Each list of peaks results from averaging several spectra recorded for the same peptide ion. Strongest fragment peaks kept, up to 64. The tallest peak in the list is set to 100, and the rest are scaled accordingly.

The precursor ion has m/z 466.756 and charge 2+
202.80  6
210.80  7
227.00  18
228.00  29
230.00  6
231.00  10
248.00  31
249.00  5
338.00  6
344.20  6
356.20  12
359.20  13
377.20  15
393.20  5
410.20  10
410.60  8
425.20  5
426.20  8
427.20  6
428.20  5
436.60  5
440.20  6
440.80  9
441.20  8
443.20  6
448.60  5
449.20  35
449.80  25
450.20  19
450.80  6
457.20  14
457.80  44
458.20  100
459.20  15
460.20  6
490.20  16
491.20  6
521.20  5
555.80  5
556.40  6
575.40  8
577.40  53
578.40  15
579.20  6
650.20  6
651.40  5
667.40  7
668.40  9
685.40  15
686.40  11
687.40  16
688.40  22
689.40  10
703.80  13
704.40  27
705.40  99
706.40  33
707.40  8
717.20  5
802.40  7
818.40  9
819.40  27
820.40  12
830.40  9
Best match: INQSLETK [99%]
Molecular formula: C39H69N11O15 | Share of listed intensity explained: 59% | Bonds covered: 6 of 7 | Residues whose order the peaks leave open: T7-K8
Explained peaks:
202.80  6 = unassigned
210.80  7 = unassigned
227.00  18 = unassigned
228.00  29 = b2
230.00  6 = unassigned
231.00  10 = unassigned
248.00  31 = y2
249.00  5 = unassigned
338.00  6 = unassigned
344.20  6 = unassigned
356.20  12 = b3
359.20  13 = y3-18
377.20  15 = y3
393.20  5 = unassigned
410.20  10 = y7(2+)
410.60  8 = unassigned
425.20  5 = b4-18
426.20  8 = b4-17
427.20  6 = unassigned
428.20  5 = unassigned
436.60  5 = unassigned
440.20  6 = unassigned
440.80  9 = unassigned
441.20  8 = unassigned
443.20  6 = b4
448.60  5 = unassigned
449.20  35 = unassigned
449.80  25 = unassigned
450.20  19 = unassigned
450.80  6 = unassigned
457.20  14 = unassigned
457.80  44 = unassigned
458.20  100 = p-18(2+)
459.20  15 = unassigned
460.20  6 = unassigned
490.20  16 = y4
491.20  6 = y4 isotope
521.20  5 = unassigned
555.80  5 = unassigned
556.40  6 = b5
575.40  8 = unassigned
577.40  53 = y5
578.40  15 = y5 isotope
579.20  6 = unassigned
650.20  6 = unassigned
651.40  5 = unassigned
667.40  7 = b6-18
668.40  9 = b6-17
685.40  15 = b6
686.40  11 = unassigned
687.40  16 = y6-18
688.40  22 = y6-17
689.40  10 = y6-17 isotope
703.80  13 = unassigned
704.40  27 = unassigned
705.40  99 = y6
706.40  33 = y6 isotope
707.40  8 = unassigned
717.20  5 = unassigned
802.40  7 = y7-17
818.40  9 = unassigned
819.40  27 = y7
820.40  12 = y7 isotope
830.40  9 = unassigned

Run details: The sample is from Danio rerio. Peptides were fragmented with CID. MS2 resolution: low (0.5 m/z tolerance).